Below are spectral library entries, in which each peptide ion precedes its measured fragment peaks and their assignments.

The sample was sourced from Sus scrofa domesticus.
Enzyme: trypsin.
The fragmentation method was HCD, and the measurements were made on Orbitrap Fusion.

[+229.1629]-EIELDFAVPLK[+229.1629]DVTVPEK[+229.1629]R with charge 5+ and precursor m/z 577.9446
[120.081,77] = imm(F)
[173.496,9]
[175.119,10] = y1
[183.149,13]
[229.118,6] = int(LD)
[230.170,31] = whole tag
[235.107,9] = int(DF-CO)
[248.180,6]
[263.102,5] = int(DF)
[266.692,15] = y2 2+
[342.218,15]
[359.212,20] = b1
[376.275,11]
[377.755,6]
[379.739,7] = y4 2+
[472.296,21] = b2
[479.797,7] = y6 2+
[510.651,9] = y9 3+
[529.331,29] = y7 2+
[548.346,8] = y10 3+
[573.345,6] = a3
[580.363,7]
[580.697,79] = y11 3+
[586.375,5] = int(LK[+229.1629]D)
[586.843,5] = y8 2+
[601.339,50] = b3
[613.719,9] = y12 3+
[637.398,6] = y13 3+
[683.428,18] = int(PLK[+229.1629]D)
[714.422,13] = b4
[741.445,12] = y4-NH3
[758.470,18] = y4
[790.403,7]
[791.978,13]
[792.480,18]
[792.982,20]
[829.448,100] = b5
[870.541,7] = y11 2+
[976.516,17] = b6
[1047.553,14] = b7
Estimated confidence: 99%